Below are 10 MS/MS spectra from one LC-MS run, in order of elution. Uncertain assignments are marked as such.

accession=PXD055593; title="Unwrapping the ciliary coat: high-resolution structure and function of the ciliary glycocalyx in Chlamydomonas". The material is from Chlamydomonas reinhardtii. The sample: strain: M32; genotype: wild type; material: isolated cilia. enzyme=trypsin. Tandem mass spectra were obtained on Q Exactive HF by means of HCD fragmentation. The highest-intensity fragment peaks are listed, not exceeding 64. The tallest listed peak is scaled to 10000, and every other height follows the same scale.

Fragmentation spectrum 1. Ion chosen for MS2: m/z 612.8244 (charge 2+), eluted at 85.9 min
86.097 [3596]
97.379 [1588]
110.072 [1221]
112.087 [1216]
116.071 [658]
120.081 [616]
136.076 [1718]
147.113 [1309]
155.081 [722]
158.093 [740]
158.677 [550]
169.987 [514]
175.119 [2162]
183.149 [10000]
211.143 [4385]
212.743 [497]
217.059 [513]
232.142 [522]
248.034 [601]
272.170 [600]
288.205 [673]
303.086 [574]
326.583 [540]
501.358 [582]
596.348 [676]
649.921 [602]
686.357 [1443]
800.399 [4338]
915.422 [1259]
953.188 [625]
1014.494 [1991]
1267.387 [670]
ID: PIVDGGPGSAAAGR
Match confidence: probable, 90%
Matched peaks: immonium L/I (86.10), immonium R-NH3 (112.09), int. GP (155.08), y1-NH3 (158.09), y1 (175.12), a2 (183.15), b2 (211.14), y2 (232.14), y8 (686.36), y10 (800.40), y11 (915.42), y12 (1014.49)

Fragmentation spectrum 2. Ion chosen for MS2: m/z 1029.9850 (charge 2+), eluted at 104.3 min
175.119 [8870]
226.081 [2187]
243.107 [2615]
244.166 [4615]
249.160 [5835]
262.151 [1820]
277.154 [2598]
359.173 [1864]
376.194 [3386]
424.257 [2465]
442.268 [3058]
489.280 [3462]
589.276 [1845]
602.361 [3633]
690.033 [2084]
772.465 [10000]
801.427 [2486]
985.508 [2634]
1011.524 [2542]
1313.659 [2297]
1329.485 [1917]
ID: YLNQYNDM[+15.9949]NN[+0.9840]GILLNSR
Match confidence: favoured, 70%
Lower-ranked matches: YLN[+0.9840]QYNDM[+15.9949]NNGILLNSR - outside chance, 10%; YLNQYN[+0.9840]DM[+15.9949]NNGILLNSR - outside chance, 5%
Matched peaks for the leading candidate: y1 (175.12), int. NQ (243.11), a2 (249.16), y2 (262.15), b2 (277.15), y3 (376.19), y4 (489.28), y5 (602.36), y7 (772.47)

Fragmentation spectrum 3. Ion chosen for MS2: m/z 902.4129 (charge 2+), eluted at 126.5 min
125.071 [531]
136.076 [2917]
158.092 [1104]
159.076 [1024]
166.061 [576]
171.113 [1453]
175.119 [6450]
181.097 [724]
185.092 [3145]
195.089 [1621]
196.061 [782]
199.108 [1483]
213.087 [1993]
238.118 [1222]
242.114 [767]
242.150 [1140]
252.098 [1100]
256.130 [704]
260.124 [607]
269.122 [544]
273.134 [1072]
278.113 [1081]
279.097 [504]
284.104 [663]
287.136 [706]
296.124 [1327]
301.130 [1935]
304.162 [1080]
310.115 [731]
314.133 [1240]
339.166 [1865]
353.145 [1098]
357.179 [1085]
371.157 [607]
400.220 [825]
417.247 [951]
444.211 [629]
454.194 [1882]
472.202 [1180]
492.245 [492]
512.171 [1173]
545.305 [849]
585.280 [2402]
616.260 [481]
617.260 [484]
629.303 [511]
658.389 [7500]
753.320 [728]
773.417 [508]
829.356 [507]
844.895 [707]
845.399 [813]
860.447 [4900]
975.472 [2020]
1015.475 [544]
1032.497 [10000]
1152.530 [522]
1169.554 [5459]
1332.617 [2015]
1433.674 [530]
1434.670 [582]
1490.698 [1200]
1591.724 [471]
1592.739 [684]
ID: DPTGTYHGDSDLQLER
Match confidence: secure, 99%
Matched peaks: immonium Y (136.08), y1-NH3 (158.09), int. TG (159.08), int. PT-CO (171.11), y1 (175.12), int. PT-H2O (181.10), a2 (185.09), int. HG (195.09), int. PT (199.11), b2 (213.09), int. PTG-H2O (238.12), int. TGT-H2O (242.11), int. LQ (242.15), int. PTG (256.13), int. TGT (260.12), int. YH-CO (273.13), y2-NH3 (287.14), b3-H2O (296.12), int. YH (301.13), y2 (304.16), int. HGD (310.12), b3 (314.13), b4-H2O (353.15), int. DLQ (357.18), b4 (371.16), y3-NH3 (400.22), y3 (417.25), a5 (444.21), b5-H2O (454.19), b5 (472.20), y4 (545.31), y10^2 (585.28), b6-H2O (617.26), y5 (658.39), y6 (773.42), b8 (829.36), y15^2 (844.90), y15^2 iso1 (845.40), y7 (860.45), y8 (975.47), y9-NH3 (1015.48), y9 (1032.50), y10-NH3 (1152.53), y10 (1169.55), y11 (1332.62), y12 (1433.67), y12 iso1 (1434.67), y13 (1490.70), y14 (1591.72), y14 iso1 (1592.74)

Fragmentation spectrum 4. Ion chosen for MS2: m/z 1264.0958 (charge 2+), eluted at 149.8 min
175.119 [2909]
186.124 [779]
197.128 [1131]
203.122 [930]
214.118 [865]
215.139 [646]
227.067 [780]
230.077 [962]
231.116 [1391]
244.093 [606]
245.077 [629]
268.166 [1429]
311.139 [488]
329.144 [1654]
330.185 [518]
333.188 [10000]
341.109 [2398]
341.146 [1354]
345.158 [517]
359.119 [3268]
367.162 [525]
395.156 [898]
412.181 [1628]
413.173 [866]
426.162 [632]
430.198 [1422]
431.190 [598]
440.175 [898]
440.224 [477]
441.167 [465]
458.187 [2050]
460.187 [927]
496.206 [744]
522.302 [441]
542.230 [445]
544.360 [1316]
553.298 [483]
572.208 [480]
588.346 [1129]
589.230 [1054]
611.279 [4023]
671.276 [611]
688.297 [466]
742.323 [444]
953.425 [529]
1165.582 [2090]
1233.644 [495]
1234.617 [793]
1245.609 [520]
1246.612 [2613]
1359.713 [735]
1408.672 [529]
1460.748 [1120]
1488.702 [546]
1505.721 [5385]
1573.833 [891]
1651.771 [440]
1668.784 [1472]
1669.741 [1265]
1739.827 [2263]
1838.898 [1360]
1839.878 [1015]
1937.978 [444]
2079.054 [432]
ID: EDNVMVVAYPAGDVLVQDYDGTR at M+1
Match confidence: secure, 99%
Matched peaks: y1 (175.12), int. NV-CO (186.12), int. VM-CO (203.12), int. NV (214.12), b2-H2O (227.07), int. DN (230.08), int. VM (231.12), int. QD (244.09), b2 (245.08), int. DNV (329.14), int. VMV (330.19), y3 (333.19), b3-H2O (341.11), int. PAGD (341.15), int. NVM (345.16), b3 (359.12), y4-H2O (430.20), y4-NH3 (431.19), b4-H2O (440.18), b4-NH3 (441.17), b4 (458.19), int. DNVM (460.19), int. PAGDVL (553.30), b5-NH3 (572.21), b5 (589.23), y5 (611.28), b6-NH3 (671.28), b6 (688.30), y8 (953.43), y10 (1165.58), y13 (1408.67), y14-NH3 (1488.70), y14 (1505.72), y15-NH3 (1651.77), y15 (1668.78), y16 (1739.83), y17 (1838.90), y18 (1937.98)

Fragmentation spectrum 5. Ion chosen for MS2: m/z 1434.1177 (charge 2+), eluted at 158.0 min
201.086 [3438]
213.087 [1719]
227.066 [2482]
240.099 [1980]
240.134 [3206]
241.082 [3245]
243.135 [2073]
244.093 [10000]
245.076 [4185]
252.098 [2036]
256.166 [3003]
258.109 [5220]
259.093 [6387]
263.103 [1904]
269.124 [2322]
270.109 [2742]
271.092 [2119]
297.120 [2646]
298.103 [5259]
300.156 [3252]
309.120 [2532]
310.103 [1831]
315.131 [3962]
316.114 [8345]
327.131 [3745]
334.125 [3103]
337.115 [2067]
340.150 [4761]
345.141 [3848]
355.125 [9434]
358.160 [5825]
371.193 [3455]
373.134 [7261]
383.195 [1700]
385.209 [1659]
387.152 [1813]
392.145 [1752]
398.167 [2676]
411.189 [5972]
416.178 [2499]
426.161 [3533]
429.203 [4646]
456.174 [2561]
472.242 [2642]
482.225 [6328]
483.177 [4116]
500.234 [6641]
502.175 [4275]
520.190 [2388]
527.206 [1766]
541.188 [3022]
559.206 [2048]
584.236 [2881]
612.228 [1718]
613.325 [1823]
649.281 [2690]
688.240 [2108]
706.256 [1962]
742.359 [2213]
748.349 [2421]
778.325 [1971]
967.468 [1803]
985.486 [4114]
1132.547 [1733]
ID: EDLAALEKDFEEVGAESAEGAGEGEGEE
Match confidence: probable, 90%
Matched peaks: b2-H2O (227.07), int. GAE-H2O (240.10), int. GEG (244.09), b2 (245.08), int. LAA (256.17), int. GAE (258.11), y2-H2O (259.09), int. DLA (300.16), int. EGAG (315.13), y3-H2O (316.11), y3 (334.13), b3-H2O (340.15), int. GAES (345.14), b3 (358.16), int. DLAA (371.19), int. GEGE (373.13), int. AALE (385.21), int. DFE (392.15), b4-H2O (411.19), b4 (429.20), a5 (472.24), b5-H2O (482.23), b5 (500.23), y5-H2O (502.18), y5 (520.19), b6 (613.33), y7-H2O (688.24), y7 (706.26), b7 (742.36), b9-H2O (967.47), b9 (985.49), b10 (1132.55)

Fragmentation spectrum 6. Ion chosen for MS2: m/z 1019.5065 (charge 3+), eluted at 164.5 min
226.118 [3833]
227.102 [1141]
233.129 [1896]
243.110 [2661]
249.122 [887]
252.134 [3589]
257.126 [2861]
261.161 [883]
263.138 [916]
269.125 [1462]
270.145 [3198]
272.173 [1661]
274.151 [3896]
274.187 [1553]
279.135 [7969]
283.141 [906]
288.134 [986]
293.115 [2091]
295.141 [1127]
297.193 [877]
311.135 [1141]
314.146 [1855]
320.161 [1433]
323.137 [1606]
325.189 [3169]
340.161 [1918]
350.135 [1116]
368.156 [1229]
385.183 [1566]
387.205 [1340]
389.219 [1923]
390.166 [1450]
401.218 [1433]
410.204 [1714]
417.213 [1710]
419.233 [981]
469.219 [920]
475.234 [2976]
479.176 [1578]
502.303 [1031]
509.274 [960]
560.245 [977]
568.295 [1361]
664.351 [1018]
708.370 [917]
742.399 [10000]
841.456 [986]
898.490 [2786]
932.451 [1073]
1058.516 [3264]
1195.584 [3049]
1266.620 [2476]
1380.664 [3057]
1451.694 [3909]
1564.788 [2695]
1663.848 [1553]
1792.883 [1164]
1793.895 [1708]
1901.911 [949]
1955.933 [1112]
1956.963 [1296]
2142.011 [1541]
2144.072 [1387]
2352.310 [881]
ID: AAGGQPTAFLGEYEVLANAHC[+57.0215]GVPGGWAVR at M+1
Match confidence: secure, 99%
Matched peaks: int. GGQ (243.11), int. PTA-H2O (252.13), b4 (257.13), int. PTA (270.15), y2 (274.19), int. GQP (283.14), int. AGGQ (314.15), int. TAF (320.16), int. GGQP (340.16), int. GEY (350.14), b5-NH3 (368.16), b5 (385.18), int. AFLG (389.22), int. PTAF (417.21), int. PGGWA (469.22), int. GEYE (479.18), y7 (742.40), y8 (841.46), y9 (898.49), y10 (1058.52), y11 (1195.58), y12 (1266.62), y13 (1380.66), y14 (1451.69), y15 (1564.79), y16 (1663.85), y17 (1792.88), y17 iso1 (1793.90), y18 (1955.93), y20 (2142.01)

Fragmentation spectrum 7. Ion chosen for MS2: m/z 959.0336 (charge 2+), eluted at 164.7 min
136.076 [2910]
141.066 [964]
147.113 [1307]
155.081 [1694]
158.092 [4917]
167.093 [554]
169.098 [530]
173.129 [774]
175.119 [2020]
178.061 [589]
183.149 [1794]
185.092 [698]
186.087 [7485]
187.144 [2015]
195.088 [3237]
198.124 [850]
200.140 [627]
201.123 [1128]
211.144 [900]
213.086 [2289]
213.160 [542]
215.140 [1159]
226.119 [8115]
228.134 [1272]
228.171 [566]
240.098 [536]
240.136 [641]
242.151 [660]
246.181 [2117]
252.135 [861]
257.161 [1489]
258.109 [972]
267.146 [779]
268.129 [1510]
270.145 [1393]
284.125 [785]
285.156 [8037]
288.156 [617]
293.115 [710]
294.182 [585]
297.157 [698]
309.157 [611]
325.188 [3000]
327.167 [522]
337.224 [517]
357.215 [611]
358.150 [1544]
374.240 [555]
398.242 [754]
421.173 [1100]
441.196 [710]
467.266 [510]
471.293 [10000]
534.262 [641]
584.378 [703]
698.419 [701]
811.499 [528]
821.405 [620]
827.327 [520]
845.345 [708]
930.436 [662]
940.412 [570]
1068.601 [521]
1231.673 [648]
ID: NAVLSSLYEQLNLPQVK at M+1
Match confidence: secure, 99%
Matched peaks: immonium Y (136.08), y1 (147.11), a2 (158.09), int. LS-CO (173.13), int. LP-CO (183.15), b2 (186.09), int. PQ-CO (198.12), int. LN-CO (200.14), int. LS (201.12), int. LP (211.14), int. VL (213.16), int. PQ (226.12), int. LN (228.13), y2-H2O (228.17), int. EQ-H2O (240.10), int. QL (242.15), y2 (246.18), a3 (257.16), int. EQ (258.11), b3-H2O (267.15), b3-NH3 (268.13), int. LSS-H2O (270.15), b3 (285.16), int. LSS (288.16), int. YE (293.12), int. NLP (325.19), y3-NH3 (357.22), y3 (374.24), b4 (398.24), int. YEQ (421.17), b5-H2O (467.27), y4 (471.29), y5 (584.38), y6 (698.42), y7 (811.50), y9 (1068.60), y10 (1231.67)

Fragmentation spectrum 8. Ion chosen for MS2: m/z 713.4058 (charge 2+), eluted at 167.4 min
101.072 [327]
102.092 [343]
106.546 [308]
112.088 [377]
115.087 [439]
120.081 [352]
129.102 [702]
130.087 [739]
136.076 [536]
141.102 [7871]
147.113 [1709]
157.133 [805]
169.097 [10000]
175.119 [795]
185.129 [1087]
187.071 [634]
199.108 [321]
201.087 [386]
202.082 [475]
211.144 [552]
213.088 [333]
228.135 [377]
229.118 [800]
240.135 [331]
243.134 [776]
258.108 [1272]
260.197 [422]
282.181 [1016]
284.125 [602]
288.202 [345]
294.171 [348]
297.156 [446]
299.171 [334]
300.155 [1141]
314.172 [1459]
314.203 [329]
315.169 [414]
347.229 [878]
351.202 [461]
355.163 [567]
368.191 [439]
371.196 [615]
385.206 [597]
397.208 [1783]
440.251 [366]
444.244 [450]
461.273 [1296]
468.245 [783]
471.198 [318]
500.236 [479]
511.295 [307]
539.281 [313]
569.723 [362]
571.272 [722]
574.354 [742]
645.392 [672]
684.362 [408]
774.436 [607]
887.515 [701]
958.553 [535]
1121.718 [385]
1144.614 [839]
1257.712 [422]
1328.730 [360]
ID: PALDAALEALNSIK
Match confidence: secure, 99%
Matched peaks: y1-H2O (129.10), y1-NH3 (130.09), a2 (141.10), y1 (147.11), int. AL-CO (157.13), b2 (169.10), int. AL (185.13), int. DA (187.07), int. EA (201.09), int. NS (202.08), int. LN (228.14), int. LD (229.12), int. LE (243.13), int. DAA (258.11), y2 (260.20), b3 (282.18), int. ALN (299.17), int. ALD (300.16), int. ALE (314.17), y3 (347.23), int. AALE (385.21), b4 (397.21), a5 (440.25), y4-NH3 (444.24), y4 (461.27), b5 (468.25), b6 (539.28), y5 (574.35), y6 (645.39), y7 (774.44), y8 (887.52), y9 (958.55), y11 (1144.61), y12 (1257.71), y13 (1328.73)

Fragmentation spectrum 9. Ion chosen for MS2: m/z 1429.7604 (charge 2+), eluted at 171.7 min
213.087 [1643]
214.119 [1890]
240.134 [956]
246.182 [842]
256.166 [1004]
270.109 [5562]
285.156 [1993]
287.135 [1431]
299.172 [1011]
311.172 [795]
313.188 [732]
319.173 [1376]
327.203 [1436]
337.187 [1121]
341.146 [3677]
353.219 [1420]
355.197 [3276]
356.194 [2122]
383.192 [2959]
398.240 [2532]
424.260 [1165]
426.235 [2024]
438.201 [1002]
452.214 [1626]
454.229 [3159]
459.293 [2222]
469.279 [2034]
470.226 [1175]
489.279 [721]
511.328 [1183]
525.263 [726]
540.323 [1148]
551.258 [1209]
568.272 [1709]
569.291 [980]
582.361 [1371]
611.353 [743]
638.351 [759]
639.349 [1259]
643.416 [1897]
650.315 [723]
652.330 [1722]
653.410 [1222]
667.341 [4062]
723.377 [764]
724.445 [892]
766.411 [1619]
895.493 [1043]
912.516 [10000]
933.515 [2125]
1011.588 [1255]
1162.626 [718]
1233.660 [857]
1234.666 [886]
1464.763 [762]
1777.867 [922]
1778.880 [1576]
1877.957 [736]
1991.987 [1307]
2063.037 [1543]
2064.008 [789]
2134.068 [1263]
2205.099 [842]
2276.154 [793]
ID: AAAAALLAAAANVN[+0.9840]AETEAGATPLYAAVSGR at M+1
Match confidence: uncertain, 55%
Lower-ranked matches: AAAAALLAAAAN[+0.9840]VNAETEAGATPLYAAVSGR at M+1 - outside chance, 30%
Matched peaks for the leading candidate: b3 (214.12), int. AAL (256.17), b4 (285.16), y3 (319.17), int. AAAL (327.20), b5 (356.19), b6 (469.28), y5 (489.28), b7 (582.36), b8 (653.41), y7 (723.38), b9 (724.45), y9 (933.52), y12 (1162.63), y13 (1233.66), y13 iso1 (1234.67), y18 (1778.88), y19 (1877.96), y20 (1991.99), y21 (2063.04), y22 (2134.07), y23 (2205.10), y24 (2276.15)

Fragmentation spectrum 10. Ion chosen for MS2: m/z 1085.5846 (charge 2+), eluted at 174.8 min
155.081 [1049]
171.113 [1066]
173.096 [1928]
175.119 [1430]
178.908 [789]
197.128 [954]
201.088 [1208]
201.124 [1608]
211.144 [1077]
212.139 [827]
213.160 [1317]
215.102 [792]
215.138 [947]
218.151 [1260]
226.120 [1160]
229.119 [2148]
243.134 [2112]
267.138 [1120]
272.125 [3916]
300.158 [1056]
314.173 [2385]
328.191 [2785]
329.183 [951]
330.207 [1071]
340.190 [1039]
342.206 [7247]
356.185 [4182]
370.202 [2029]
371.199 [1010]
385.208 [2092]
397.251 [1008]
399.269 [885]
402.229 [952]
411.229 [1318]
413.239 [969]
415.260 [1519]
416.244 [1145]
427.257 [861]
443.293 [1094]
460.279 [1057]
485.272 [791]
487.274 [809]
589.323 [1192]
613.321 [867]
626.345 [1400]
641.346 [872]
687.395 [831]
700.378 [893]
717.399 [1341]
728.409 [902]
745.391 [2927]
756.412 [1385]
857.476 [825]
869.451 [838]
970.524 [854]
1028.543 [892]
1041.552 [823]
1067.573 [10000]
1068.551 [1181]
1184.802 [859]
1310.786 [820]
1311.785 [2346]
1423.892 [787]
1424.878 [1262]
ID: AAELVEVLVDVVDDIELEAK at M+1
Match confidence: favoured, 80%
Matched peaks: y2-NH3 (201.12), y2 (218.15), b3 (272.13), y3-H2O (329.18), b4 (385.21), y4 (460.28), y5 (589.32), b6 (613.32)